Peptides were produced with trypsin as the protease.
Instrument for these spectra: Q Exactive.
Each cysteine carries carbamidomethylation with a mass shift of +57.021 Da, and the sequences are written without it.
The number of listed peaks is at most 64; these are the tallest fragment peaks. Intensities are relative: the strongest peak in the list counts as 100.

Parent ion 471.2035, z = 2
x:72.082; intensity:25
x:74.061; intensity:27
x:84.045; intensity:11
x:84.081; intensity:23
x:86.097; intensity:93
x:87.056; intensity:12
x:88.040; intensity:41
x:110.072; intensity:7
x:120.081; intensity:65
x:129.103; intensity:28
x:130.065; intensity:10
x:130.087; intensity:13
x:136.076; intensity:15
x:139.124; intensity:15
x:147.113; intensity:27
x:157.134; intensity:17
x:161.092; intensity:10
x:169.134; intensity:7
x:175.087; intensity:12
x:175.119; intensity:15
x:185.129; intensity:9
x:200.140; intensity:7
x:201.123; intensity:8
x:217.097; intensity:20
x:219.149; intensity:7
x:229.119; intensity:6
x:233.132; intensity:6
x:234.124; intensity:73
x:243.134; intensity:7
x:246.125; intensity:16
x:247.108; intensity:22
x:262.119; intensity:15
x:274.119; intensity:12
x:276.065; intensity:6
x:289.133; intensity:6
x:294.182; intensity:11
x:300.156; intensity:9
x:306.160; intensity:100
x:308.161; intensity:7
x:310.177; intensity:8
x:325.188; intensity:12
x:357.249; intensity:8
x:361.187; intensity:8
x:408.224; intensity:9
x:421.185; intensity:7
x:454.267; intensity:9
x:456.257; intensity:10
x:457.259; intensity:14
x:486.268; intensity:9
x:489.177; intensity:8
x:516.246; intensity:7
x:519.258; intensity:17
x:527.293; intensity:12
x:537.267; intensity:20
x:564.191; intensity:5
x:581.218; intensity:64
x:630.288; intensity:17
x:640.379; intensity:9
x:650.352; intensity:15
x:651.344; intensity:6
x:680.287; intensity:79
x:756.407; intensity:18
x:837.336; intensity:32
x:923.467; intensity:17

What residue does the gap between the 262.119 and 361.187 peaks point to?
The gap amounts to 99.068; the matching residue is valine (V) at residue mass 99.068.

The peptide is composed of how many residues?
Residue count: 7.

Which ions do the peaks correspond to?
175.119 y1, 306.160 y2, 421.185 y3, 581.218 y4, 680.287 y5, 262.119 b2, 361.187 b3, 289.133 y2-NH3, 564.191 y4-NH3, 87.056 a1, 234.124 a2, 72.082 V immonium, 88.040 D immonium, 120.081 F immonium

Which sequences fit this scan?
* NFVCDMR	99%
Likely interfering peptide: ALDIAPSPR, charge 2, m/z 470.27; its peaks: 185.129 b2, 300.156 b3, 456.257 y4, 527.293 y5, 640.379 y6